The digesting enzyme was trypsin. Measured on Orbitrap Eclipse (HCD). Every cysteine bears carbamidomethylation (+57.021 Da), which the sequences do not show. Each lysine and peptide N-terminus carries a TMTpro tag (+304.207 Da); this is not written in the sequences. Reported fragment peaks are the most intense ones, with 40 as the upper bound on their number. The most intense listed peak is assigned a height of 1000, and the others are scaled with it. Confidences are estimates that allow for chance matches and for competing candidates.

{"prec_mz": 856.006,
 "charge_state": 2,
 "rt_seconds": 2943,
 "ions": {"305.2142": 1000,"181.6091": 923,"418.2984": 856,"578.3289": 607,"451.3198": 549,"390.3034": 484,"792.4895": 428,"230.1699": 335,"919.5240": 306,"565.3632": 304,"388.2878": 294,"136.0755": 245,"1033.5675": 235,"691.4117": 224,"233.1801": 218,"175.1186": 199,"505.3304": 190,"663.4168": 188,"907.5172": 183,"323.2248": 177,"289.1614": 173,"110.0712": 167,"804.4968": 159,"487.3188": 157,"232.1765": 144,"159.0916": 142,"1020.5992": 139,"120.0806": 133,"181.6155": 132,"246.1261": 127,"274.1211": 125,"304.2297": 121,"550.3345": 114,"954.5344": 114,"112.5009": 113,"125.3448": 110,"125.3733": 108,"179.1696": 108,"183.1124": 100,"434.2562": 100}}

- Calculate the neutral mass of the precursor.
  Result 1709.997 Da; calc: (m/z − 1.00728) × 2.

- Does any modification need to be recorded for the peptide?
  No, none.

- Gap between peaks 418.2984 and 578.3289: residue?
  Delta = 160.0305; match: cysteine (C) with carbamidomethylation (residue mass 160.0306).

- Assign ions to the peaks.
  451.3198 y1 | 565.3632 y2 | 792.4895 y5 | 907.5172 y6 | 1020.5992 y7 | 418.2984 b1 | 578.3289 b2 | 691.4117 b3 | 804.4968 b4 | 919.5240 b5 | 1033.5675 b7 | 390.3034 a1 | 550.3345 a2 | 663.4168 a3 | 246.1261 internal-CI-CO | 274.1211 internal-CI | 305.2142 intact tag

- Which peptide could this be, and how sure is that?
  ICILDGGINK, 99%

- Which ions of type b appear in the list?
  b1, b2, b3, b4, b5 and b7.

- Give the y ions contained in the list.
  y1, y2, y5, y6 and y7.

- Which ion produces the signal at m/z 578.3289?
  m/z: 578.3289 | Ion: b2 | Description: the first 2 residues (IC), charge 1+